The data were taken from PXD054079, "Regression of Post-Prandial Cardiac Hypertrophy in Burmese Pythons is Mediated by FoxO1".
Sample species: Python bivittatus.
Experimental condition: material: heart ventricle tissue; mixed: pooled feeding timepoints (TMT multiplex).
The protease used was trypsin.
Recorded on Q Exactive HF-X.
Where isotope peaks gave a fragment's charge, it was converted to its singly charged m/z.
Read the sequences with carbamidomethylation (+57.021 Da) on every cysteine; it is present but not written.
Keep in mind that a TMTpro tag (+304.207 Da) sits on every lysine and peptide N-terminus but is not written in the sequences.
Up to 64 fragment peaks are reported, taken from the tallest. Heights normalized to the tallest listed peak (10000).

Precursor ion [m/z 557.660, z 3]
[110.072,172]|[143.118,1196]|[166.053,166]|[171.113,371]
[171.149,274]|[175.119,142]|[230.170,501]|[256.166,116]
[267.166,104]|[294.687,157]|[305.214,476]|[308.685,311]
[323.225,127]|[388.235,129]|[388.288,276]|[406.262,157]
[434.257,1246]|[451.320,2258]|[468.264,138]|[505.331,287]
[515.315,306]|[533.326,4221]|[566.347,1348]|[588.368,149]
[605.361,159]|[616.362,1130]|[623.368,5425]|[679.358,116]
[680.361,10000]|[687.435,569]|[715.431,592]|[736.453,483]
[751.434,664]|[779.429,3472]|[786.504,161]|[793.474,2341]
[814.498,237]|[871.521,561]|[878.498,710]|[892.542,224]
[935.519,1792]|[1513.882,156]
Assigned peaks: 451.320 = y1 +K; 566.347 = y2 +D; 623.368 = y3 +G; 736.453 = y4 +I; 793.474 = y5 +G; 892.542 = y6 +V; 434.257 = b1 +E; 533.326 = b2 +V; 680.361 = b3 +M[+15.9949]; 779.429 = b4 +V; 878.498 = b5 +V; 935.519 = b6 +G; 605.361 = y3-H2O; 388.235 = y5-H2O^2+; 515.315 = b2-H2O; 616.362 = b3-CH4SO; 715.431 = b4-CH4SO; 814.498 = b5-CH4SO; 871.521 = b6-CH4SO; 406.262 = a1; 505.331 = a2; 751.434 = a4; 143.118 = GI-CO internal; 171.113 = GI internal; 256.166 = VVG internal; 305.214 = whole tag
ID: EVM[+15.9949]VVGIGDK
P(correct): 0.99
Mods: oxidation on M3
Chemical formula: C61[13C]14H129N13[15N]4O22S
Explained intensity: 92%
Backbone bonds with an ion: 9 of 9
Protein match: ATP synthase subunit gamma (ATP5F1C, A0A9F2R707)
Location: 103-112
Species: Python bivittatus
Order not fixed by the main ion series: none